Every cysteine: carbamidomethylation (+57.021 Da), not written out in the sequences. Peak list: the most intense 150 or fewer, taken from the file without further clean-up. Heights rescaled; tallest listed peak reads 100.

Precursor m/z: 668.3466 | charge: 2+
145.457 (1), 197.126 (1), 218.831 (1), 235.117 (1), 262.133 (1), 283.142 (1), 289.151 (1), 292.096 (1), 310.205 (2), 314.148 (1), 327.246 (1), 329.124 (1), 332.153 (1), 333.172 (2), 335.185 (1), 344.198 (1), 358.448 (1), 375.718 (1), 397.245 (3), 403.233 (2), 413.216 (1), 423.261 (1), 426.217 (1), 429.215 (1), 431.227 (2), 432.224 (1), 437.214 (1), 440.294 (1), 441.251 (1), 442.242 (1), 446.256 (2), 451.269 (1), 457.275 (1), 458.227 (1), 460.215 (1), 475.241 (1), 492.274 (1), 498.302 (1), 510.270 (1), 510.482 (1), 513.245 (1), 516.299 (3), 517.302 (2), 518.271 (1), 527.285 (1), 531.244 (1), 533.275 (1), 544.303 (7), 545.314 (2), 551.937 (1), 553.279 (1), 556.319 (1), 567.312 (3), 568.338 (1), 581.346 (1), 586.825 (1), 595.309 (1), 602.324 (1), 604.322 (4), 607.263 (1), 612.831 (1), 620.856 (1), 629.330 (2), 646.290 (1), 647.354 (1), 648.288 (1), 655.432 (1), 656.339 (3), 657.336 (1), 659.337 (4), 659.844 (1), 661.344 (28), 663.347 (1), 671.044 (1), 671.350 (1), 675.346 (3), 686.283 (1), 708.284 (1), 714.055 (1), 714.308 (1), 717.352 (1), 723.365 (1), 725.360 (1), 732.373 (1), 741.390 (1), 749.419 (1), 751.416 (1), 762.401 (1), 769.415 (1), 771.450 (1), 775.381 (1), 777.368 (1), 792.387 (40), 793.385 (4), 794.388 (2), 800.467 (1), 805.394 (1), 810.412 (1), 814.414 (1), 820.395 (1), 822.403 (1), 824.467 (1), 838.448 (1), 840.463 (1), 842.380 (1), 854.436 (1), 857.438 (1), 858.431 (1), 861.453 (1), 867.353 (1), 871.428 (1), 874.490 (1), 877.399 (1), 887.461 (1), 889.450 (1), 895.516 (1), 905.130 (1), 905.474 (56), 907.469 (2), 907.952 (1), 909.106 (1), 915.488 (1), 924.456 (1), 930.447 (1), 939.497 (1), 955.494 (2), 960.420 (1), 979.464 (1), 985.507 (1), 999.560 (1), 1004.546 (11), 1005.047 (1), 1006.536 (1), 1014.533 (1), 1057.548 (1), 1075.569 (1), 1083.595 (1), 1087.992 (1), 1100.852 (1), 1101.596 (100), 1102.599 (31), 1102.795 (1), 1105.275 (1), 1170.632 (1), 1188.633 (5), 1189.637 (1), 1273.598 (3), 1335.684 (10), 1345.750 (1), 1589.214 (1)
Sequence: FSPVLMGSALADK (confidence 99%)
Mods: none | Molecular formula: C60H98N14O18S | Calculated mass: 1334.6904 Da | Matched intensity: 80% | Backbone bonds with an ion: 10 of 12 | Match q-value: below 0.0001 | Source protein: Elongation factor G, mitochondrial (MEF1, A0A9W4UIY5) | Taxon: Periconia digitata | Precursor neutral mass: 1334.679 Da | Order taken from the database: S8-A9, D12-K13
Assignments:
m/z 262.133: y2
m/z 333.172: y3
m/z 446.256: y4
m/z 604.322: y6
m/z 661.344: y7
m/z 792.387: y8
m/z 905.474: y9
m/z 1004.546: y10
m/z 1101.596: y11
m/z 1188.633: y12
m/z 332.153: b3
m/z 431.227: b4
m/z 544.303: b5
m/z 675.346: b6
m/z 732.373: b7
m/z 887.461: y9-18
m/z 1083.595: y11-18
m/z 1170.632: y12-18
m/z 314.148: b3-18
m/z 413.216: b4-18
m/z 985.507: b10-18
m/z 403.233: a4
m/z 647.354: a6
m/z 659.337: prec-18^2+
m/z 1335.684: prec
m/z 197.126: internal PV
m/z 344.198: internal VLM
m/z 441.251: internal PVLM
m/z 659.844: prec-18^2+ 13C
m/z 793.385: y8 13C
m/z 794.388: y8 13C2
m/z 1102.599: y11 13C
m/z 1189.637: y12 13C

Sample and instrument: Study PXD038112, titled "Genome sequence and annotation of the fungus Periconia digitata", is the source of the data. Organism of origin: Periconia digitata. Recorded for this sample: strain: Y3 (CNCM I-4278); material: mycelium. Peptides were generated by digestion with trypsin. Spectra from timsTOF Pro.